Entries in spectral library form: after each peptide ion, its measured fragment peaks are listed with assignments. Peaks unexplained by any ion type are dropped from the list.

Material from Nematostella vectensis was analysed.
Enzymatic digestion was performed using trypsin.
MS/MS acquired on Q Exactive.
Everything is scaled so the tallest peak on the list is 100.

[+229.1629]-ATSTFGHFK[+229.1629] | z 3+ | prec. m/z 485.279
110.071 100 imm H
111.073 3 imm H iso1
120.081 38 imm F
167.092 9 GH-CO internal
195.087 9 GH internal
230.169 20 cleaved tag
257.138 4 HF-CO internal
285.133 3 HF internal
301.206 5 b1
376.274 31 y1
402.253 6 b2
471.275 3 b3-H2O
489.285 9 b3
523.342 57 y2
562.338 6 a4
572.322 8 b4-H2O
590.333 22 b4
660.400 20 y3
709.405 6 a5
717.422 11 y4
719.388 3 b5-H2O
737.400 12 b5
776.410 2 b6-H2O
794.421 29 b6
903.484 6 a7
931.482 4 b7
Confidence: 99%

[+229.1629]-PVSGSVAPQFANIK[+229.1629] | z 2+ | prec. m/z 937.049
120.081 5 imm F
226.118 13 PQ internal
230.169 100 cleaved tag
376.274 44 y1
398.295 16 a2
426.290 20 b2
489.359 15 y2
513.322 12 b3
570.344 8 b4
603.401 15 y3
629.379 5 a5
657.374 26 b5
674.437 10 y4
728.448 12 a6
738.432 6 b6-H2O
756.442 28 b6
821.505 9 y5
827.479 49 b7
1046.616 30 y7
1052.592 6 b9
1117.652 11 y8
1199.660 5 b10
Confidence: 99%